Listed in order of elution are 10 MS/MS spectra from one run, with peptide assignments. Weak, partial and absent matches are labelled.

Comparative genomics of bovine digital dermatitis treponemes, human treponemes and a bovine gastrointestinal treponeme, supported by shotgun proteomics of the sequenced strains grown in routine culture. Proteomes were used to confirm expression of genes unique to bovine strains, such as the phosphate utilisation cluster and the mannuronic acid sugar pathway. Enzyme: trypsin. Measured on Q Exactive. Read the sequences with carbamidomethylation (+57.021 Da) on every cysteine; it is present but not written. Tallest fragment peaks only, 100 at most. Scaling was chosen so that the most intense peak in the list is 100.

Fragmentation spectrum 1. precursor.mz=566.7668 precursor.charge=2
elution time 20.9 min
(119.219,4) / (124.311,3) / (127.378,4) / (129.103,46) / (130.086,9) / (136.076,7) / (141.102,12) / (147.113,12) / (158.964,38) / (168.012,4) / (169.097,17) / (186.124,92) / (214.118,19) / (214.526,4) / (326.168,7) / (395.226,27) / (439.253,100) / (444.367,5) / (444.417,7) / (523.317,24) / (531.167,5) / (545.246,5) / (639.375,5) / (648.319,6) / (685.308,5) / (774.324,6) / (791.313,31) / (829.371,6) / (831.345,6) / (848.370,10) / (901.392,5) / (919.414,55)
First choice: NVAYTSQAEK with a sodium ion in place of a proton (+21.982 Da); the site is not settled 0.40 or none of these 0.60
Ions assigned: 129.103 (y1-H2O), 130.086 (y1-NH3), 136.076 (imm Y), 147.113 (y1), 186.124 (a2), 214.118 (b2), 685.308 (y6), 831.345 (y7-NH3), 848.370 (y7), 901.392 (y8-H2O), 919.414 (y8)

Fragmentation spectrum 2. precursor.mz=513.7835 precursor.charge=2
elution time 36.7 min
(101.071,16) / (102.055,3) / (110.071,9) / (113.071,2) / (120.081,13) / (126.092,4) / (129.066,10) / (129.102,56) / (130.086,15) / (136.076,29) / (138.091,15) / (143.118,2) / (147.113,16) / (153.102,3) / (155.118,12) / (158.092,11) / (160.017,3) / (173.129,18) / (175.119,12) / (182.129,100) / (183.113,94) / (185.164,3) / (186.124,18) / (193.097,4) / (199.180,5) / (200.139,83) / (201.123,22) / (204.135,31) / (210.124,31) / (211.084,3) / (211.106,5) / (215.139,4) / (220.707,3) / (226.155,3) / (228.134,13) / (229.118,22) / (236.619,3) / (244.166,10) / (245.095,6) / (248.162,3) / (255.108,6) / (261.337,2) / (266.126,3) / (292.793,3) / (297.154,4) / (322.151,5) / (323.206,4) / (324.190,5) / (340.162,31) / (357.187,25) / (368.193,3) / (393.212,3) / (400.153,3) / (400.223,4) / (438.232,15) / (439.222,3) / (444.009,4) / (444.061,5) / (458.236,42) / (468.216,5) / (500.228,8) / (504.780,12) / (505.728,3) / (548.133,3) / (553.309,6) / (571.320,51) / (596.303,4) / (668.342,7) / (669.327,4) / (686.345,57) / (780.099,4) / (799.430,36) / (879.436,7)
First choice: QVLDLTH[Oxidation]GK 0.90
Modified residues: oxidation on H7
Matched intensity: 60%
Ions assigned: 101.071 (a1), 110.071 (imm H), 129.102 (y1-H2O), 130.086 (y1-NH3), 147.113 (y1), 186.124 (y2-H2O), 200.139 (a2), 201.123 (int LD-CO), 204.135 (y2), 210.124 (b2-H2O), 211.084 (int H[Oxidation]G), 211.106 (b2-NH3), 215.139 (int LT), 228.134 (b2), 229.118 (int LD), 255.108 (int TH[Oxidation]), 323.206 (b3-H2O), 324.190 (b3-NH3), 340.162 (y3-NH3), 357.187 (y3), 368.193 (int LTH[Oxidation]), 400.223 (y7++), 438.232 (b4-H2O), 439.222 (b4-NH3), 458.236 (y4), 504.780 (precursor-H2O++), 553.309 (y5-H2O), 571.320 (y5), 668.342 (y6-H2O), 669.327 (y6-NH3), 686.345 (y6), 799.430 (y7)

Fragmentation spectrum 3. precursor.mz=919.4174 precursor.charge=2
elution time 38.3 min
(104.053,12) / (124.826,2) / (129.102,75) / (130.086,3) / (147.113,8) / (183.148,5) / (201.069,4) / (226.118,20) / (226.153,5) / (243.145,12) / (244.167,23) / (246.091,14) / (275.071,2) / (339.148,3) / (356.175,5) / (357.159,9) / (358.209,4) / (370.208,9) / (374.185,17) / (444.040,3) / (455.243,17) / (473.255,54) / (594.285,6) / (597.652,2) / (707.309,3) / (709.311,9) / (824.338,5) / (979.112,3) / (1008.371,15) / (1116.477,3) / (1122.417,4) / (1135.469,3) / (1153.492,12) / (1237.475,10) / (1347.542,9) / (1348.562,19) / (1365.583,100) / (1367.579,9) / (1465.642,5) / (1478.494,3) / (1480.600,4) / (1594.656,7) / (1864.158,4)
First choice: MNKVPDLTDDDVDNPK and a sodium ion in place of a proton (+21.982 Da), position not fixed by the fragments 0.90
Protein: Cytoplasmic filament protein A (cfpA, Q9RR47)
Ions assigned: 104.053 (imm M), 129.102 (y1-H2O), 130.086 (y1-NH3), 147.113 (y1), 226.153 (y2-H2O), 243.145 (int NK), 244.167 (y2), 246.091 (b2), 356.175 (b3-H2O), 357.159 (b3-NH3), 358.209 (y3), 374.185 (b3), 455.243 (b4-H2O), 473.255 (b4), 709.311 (y6), 824.338 (y7), 1135.469 (y10-H2O), 1153.492 (y10), 1347.542 (y12-H2O), 1348.562 (b12-NH3), 1365.583 (b12), 1480.600 (b13), 1594.656 (b14)

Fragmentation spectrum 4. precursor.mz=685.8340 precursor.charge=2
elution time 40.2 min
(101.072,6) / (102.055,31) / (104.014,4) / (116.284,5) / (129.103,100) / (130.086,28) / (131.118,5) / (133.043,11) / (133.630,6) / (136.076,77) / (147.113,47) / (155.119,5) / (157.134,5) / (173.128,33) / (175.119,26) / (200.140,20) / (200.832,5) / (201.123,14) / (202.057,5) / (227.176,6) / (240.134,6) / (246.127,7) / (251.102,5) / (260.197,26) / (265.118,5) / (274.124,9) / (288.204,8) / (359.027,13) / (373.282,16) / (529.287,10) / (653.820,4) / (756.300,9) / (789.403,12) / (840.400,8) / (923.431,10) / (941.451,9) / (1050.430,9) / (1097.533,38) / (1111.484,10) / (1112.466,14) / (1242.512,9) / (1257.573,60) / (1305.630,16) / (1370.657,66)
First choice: ICGVTVTDENLK plus a sodium ion in place of a proton (+21.982 Da), site not determined 0.90
Protein: (R)-2-hydroxyglutaryl-CoA dehydratase subunit beta (hgdB, A0A0B7GRP3)
Ions assigned: 102.055 (imm E), 129.103 (y1-H2O), 130.086 (y1-NH3), 133.043 (imm C(cam)), 147.113 (y1), 246.127 (a2), 260.197 (y2), 274.124 (b2), 840.400 (y7), 923.431 (y8-H2O), 941.451 (y8), 1097.533 (y10), 1111.484 (b10), 1257.573 (y11), 1370.657 (precursor)

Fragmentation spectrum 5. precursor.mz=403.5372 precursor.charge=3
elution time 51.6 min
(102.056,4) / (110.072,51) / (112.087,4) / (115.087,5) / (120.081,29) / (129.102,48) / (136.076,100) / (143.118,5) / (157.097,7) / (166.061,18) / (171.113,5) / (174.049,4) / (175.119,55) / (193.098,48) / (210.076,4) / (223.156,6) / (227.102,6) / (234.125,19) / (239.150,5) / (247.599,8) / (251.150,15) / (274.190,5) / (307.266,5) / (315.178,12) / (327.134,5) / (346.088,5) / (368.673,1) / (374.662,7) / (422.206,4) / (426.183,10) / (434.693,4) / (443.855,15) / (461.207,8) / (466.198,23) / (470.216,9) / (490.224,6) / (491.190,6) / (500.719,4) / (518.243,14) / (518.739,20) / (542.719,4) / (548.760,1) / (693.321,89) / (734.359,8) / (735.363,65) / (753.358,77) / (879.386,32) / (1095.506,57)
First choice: LGVADIAEQVR plus a calcium ion in place of two protons (+37.947 Da), site not determined 0.90
Ions assigned: 112.087 (imm R-NH3), 143.118 (a2), 171.113 (b2), 175.119 (y1), 274.190 (y2), 368.673 (y6-NH3++), 426.183 (y7-NH3++), 434.693 (y7++), 461.207 (y8-H2O++), 470.216 (y8++), 753.358 (y6), 1095.506 (y10)

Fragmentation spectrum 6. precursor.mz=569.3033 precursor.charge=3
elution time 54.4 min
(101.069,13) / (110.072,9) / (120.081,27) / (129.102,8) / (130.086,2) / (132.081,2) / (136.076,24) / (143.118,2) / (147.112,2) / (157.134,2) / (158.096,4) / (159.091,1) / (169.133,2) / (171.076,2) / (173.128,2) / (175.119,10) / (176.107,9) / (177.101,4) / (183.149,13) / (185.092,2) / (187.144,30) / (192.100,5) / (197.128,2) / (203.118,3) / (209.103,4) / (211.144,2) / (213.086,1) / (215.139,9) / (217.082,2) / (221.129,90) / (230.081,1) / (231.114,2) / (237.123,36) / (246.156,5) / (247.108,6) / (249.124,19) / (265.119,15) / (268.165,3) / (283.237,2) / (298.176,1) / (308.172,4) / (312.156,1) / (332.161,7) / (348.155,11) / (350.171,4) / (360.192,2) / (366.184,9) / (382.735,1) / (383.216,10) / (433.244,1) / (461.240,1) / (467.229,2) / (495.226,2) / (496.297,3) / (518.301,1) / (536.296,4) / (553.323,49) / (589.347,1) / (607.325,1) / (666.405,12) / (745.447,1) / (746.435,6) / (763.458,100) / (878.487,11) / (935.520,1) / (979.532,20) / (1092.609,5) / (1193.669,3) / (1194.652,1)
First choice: TFTYTITDPIGIHAR 0.99
Modified residues: none
Matched intensity: 85%
Ions assigned: 110.072 (imm H), 120.081 (imm F), 136.076 (imm Y), 175.119 (y1), 183.149 (int PI-CO), 185.092 (int DP-CO), 187.144 (int TI-CO), 197.128 (int TI-H2O), 209.103 (int HA), 211.144 (int PI), 213.086 (int DP), 215.139 (int TI), 217.082 (int TD), 221.129 (a2), 231.114 (b2-H2O), 237.123 (int TY-CO), 246.156 (y2), 247.108 (int TY-H2O), 249.124 (b2), 265.119 (int TY), 268.165 (int PIG), 308.172 (int GIH), 332.161 (b3-H2O), 350.171 (b3), 383.216 (y3), 495.226 (b4-H2O), 496.297 (y4), 536.296 (y5-NH3), 553.323 (y5), 589.347 (int PIGIHA), 666.405 (y6), 746.435 (y7-NH3), 763.458 (y7), 878.487 (y8), 979.532 (y9), 1092.609 (y10), 1193.669 (y11)

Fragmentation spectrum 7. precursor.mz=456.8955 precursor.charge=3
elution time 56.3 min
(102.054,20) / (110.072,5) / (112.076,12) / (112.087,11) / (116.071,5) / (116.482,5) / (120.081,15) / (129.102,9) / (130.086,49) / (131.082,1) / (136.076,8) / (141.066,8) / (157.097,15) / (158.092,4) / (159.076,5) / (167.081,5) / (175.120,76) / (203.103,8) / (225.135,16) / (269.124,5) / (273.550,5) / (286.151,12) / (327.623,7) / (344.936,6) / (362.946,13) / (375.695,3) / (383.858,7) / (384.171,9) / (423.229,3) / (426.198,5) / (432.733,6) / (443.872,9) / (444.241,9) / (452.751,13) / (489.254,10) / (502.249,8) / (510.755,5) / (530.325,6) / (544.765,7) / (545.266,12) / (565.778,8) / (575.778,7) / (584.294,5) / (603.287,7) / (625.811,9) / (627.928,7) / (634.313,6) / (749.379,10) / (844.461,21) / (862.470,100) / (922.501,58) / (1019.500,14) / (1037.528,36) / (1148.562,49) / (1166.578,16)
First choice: TTEDLQILIER + a calcium ion in place of two protons (+37.947 Da) (site open) 0.90
Protein: Aldehyde-alcohol dehydrogenase (adhE, A0A0B7H3C5)
Ions assigned: 102.054 (imm E), 112.087 (imm R-NH3), 158.092 (y1-NH3), 175.120 (y1), 203.103 (b2), 452.751 (y7-H2O++), 510.755 (y8-NH3++), 625.811 (y10-NH3++), 634.313 (y10++), 922.501 (y7), 1037.528 (y8), 1148.562 (y9-H2O), 1166.578 (y9)

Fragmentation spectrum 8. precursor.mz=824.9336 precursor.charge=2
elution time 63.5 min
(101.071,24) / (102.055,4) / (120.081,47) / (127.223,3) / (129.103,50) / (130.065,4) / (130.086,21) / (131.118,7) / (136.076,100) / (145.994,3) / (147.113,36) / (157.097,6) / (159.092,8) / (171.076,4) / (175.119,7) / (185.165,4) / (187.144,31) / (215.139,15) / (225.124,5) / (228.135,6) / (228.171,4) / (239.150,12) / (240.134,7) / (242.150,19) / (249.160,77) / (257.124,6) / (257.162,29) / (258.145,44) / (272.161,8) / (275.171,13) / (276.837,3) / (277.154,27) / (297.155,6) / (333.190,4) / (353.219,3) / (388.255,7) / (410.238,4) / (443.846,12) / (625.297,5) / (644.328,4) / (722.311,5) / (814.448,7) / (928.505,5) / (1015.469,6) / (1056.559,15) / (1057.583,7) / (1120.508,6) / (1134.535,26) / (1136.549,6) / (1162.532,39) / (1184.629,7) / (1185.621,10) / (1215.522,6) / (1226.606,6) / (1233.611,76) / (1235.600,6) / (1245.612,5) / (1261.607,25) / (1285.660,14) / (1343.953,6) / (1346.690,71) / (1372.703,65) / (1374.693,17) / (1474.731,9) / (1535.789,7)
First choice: LYSTQEISAFVLQK and a sodium ion in place of a proton (+21.982 Da), position not fixed by the fragments 0.90
Protein: Chaperone protein DnaK (dnaK, A0A0B7GVT9)
Ions assigned: 101.071 (imm Q), 120.081 (imm F), 129.103 (y1-H2O), 130.086 (y1-NH3), 136.076 (imm Y), 147.113 (y1), 242.150 (int LQ), 249.160 (a2), 257.162 (y2-H2O), 258.145 (y2-NH3), 272.161 (int ISA), 275.171 (y2), 277.154 (b2), 388.255 (y3), 1015.469 (b9), 1162.532 (b10), 1184.629 (y10), 1233.611 (a11), 1261.607 (b11), 1346.690 (a12), 1372.703 (y12), 1374.693 (b12)

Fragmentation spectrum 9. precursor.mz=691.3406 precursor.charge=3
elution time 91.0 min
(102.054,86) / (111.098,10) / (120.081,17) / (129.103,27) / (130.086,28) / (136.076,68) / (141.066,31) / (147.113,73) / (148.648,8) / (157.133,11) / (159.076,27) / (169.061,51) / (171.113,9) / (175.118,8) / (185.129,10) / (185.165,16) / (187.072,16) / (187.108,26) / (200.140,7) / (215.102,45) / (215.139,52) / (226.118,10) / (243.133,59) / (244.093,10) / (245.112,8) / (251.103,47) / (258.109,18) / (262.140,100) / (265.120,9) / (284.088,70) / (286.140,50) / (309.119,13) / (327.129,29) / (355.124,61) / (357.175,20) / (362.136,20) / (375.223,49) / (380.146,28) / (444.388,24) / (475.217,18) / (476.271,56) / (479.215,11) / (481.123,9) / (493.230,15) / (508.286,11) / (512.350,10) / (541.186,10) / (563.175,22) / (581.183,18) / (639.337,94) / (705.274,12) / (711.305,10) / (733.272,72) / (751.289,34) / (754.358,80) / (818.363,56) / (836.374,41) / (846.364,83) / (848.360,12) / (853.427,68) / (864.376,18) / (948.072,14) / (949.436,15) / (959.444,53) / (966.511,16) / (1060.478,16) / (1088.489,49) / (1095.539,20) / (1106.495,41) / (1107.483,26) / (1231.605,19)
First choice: EGDAADVAILELVDYTLDK + a sodium ion in place of a proton (+21.982 Da) (site open) 0.90
Protein: Large ribosomal subunit protein bL17 (rplQ, A0A0B7GXM2)
Ions assigned: 102.054 (a1), 129.103 (y1-H2O), 130.086 (y1-NH3), 136.076 (imm Y), 147.113 (y1), 157.133 (int AI-CO), 159.076 (a2), 169.061 (b2-H2O), 171.113 (int VA), 185.129 (int AI), 187.072 (b2), 187.108 (int VD-CO), 215.102 (int VD), 215.139 (int TL), 243.133 (int LE), 244.093 (int GDA), 245.112 (y2-NH3), 258.109 (int DAA), 262.140 (y2), 265.120 (int YT), 284.088 (b3-H2O), 355.124 (b4-H2O), 362.136 (int DYT-H2O), 375.223 (y3), 380.146 (int DYT), 476.271 (y4), 479.215 (int VDYT), 493.230 (int DYTL), 563.175 (b6-H2O), 581.183 (b6), 639.337 (y5), 733.272 (b8-H2O), 751.289 (b8), 754.358 (y6), 836.374 (a9), 846.364 (b9-H2O), 853.427 (y7), 864.376 (b9), 959.444 (b10-H2O), 966.511 (y8), 1088.489 (b11-H2O), 1095.539 (y9), 1106.495 (b11)

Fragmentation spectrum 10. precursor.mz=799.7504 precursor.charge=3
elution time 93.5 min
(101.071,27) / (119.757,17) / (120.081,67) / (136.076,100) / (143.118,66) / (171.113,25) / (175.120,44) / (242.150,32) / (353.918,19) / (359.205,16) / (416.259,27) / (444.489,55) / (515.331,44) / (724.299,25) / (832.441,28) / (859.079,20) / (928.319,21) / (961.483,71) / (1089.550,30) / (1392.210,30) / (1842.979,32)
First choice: GISFIQVAESYLQETTDVIQR 0.90
Modified residues: none
Matched intensity: 71%
Protein: Flagellar filament 33 kDa core protein (P21989)
Ions assigned: 101.071 (imm Q), 120.081 (imm F), 136.076 (imm Y), 143.118 (a2), 171.113 (b2), 175.120 (y1), 242.150 (int IQ), 416.259 (y3), 515.331 (y4), 832.441 (y7), 961.483 (y8), 1089.550 (y9)